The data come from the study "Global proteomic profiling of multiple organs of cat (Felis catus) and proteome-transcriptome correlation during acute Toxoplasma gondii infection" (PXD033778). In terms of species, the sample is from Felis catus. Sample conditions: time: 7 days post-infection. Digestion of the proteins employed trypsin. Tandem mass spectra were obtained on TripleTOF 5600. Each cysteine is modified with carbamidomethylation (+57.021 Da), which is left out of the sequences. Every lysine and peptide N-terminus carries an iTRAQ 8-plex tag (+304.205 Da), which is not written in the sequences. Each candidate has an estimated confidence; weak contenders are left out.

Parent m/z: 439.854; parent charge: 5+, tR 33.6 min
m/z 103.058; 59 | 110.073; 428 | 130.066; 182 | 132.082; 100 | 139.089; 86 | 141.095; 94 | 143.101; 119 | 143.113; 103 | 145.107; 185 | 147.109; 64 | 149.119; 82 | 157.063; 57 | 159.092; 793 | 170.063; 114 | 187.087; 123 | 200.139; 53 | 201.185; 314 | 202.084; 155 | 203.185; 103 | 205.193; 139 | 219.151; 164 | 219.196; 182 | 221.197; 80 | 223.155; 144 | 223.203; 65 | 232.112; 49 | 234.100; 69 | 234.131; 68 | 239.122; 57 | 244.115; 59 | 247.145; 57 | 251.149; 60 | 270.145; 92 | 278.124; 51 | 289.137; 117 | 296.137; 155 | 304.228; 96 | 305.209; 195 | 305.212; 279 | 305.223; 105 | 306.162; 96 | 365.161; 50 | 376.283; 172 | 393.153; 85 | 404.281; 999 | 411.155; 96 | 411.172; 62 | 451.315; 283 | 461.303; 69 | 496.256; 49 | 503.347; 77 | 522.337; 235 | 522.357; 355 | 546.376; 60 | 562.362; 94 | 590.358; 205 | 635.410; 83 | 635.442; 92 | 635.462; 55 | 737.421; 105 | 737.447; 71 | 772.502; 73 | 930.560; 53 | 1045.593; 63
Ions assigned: y1 +K = 451.315, y2 +A = 522.357, y3 +I = 635.442, y4 +H = 772.502, y6 +GT = 930.560, y7 +D = 1045.593, b1 +V = 404.281, b2 +W = 590.358, b3 +F = 737.421, a1 = 376.283, a2 = 562.362, internal SN = 202.084, internal FV-28 = 219.151, internal HI-28 = 223.155, internal FV = 247.145, internal HI = 251.149, internal GTH-18 = 278.124, internal GTH = 296.137, Imm-H = 110.073, Imm-W = 159.092, cleaved tag = 305.212
First choice: VWFVSNIDGTHIAK
How sure: confident, 99%
Could also be: none found
Chemical formula: C88[13C]14H159N25[15N]2O26
Monoisotopic mass: 2194.2360 Da
Bonds covered: 9 of 13
Protein: Glucose-6-phosphate isomerase (GPI, A0ABI7XMM7)
Protein's organism: Felis catus
Precursor neutral mass: 2194.234 Da
Residues the ladder does not order: V4-I7, G9-T10